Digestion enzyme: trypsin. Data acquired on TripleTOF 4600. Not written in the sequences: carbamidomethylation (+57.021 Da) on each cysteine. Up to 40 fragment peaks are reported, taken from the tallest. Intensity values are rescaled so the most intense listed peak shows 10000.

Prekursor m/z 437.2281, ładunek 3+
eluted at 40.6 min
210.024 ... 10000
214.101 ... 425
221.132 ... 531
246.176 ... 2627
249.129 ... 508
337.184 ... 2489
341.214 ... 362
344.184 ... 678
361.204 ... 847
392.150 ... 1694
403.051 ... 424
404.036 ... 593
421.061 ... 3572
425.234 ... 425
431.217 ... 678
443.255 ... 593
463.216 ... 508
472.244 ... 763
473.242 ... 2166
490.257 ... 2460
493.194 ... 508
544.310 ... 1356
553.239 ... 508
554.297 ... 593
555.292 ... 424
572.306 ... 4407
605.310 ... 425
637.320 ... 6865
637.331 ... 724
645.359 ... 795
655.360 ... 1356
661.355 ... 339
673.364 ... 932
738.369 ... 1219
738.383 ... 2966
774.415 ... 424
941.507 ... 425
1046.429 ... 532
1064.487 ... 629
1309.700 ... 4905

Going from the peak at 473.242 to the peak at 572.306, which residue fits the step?
Difference 99.064, in line with valine (V) (residue mass 99.068).

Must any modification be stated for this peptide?
No reportable modification.

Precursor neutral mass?
It comes to 1308.662 Da, via (m/z − 1.00728) × 3.

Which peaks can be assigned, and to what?
246.176 is y(2), 361.204 is y(3), 490.257 is y(4), 637.320 is y(5), 738.369 is y(6), 473.242 is b(5), 572.306 is b(6), 673.364 is b(7), 337.184 is b(7)^2+, 1064.487 is b(10), 344.184 is y(3)-17, 472.244 is y(4)-18, 554.297 is b(6)-18, 544.310 is a(6), 645.359 is a(7), 431.217 is precursor-18^3+, 493.194 is internal-TFED

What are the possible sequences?
TGKGEVTFEDVK (almost certain, 99%)

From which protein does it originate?
MGC69168 protein (slc25a13.L, Q6PCF1), residues 101 to 112 (not unique: other genes encoding it, 2).